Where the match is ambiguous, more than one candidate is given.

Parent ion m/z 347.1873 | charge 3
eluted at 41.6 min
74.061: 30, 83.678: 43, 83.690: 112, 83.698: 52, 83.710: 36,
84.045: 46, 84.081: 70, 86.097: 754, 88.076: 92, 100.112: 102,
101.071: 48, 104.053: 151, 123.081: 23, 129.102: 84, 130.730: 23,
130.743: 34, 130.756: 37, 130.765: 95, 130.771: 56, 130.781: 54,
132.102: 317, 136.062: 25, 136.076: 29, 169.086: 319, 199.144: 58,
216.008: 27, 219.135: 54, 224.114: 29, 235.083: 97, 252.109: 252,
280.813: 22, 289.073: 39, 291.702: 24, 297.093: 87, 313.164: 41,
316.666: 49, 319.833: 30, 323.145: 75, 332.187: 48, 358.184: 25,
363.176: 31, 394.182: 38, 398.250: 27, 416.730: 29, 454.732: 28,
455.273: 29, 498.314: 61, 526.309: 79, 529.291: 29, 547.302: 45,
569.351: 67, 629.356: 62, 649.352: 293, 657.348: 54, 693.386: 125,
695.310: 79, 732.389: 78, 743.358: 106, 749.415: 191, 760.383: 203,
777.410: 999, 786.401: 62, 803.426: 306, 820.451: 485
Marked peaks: 132.102 y1+ +L; 547.302 y4+ +RQM; 252.109 b2+ +NH; 323.145 b3+ +A; 394.182 b4+ +A; 649.352 b6+ +VR; 777.410 b7+ +Q; 454.732 b8++ +M; 529.291 y4-H2O+; 235.083 b2-NH3+; 316.666 b6-NH3++; 760.383 b7-NH3+; 224.114 a2+; 749.415 a7+; 398.250 internal AAVR; 455.273 internal AVRQ; 84.045 immonium Q-NH3; 86.097 immonium L/I; 101.071 immonium Q; 104.053 immonium M
Possible peptides:
1) NHAAVRQML, confident, 99%
Modified residues: none
Molecular formula: C43H74N16O12S
Calculated mass: 1038.5393 Da
Share of listed intensity explained: 52%
Backbone bonds with an ion: 7 of 8
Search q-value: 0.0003
Organism: Homo sapiens
Measured neutral mass: 1038.540 Da
Residues whose order the peaks leave open: N1-H2

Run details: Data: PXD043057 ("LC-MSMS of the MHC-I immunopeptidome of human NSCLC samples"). Biological source: Homo sapiens. Sample details: material: lung tumor tissue; clinical group: non-small cell lung carcinoma; extract: MHC class I immunoprecipitation (W6/32), eluted peptides. Measurement was carried out with no protease digestion. The peptides were measured on orbitrap.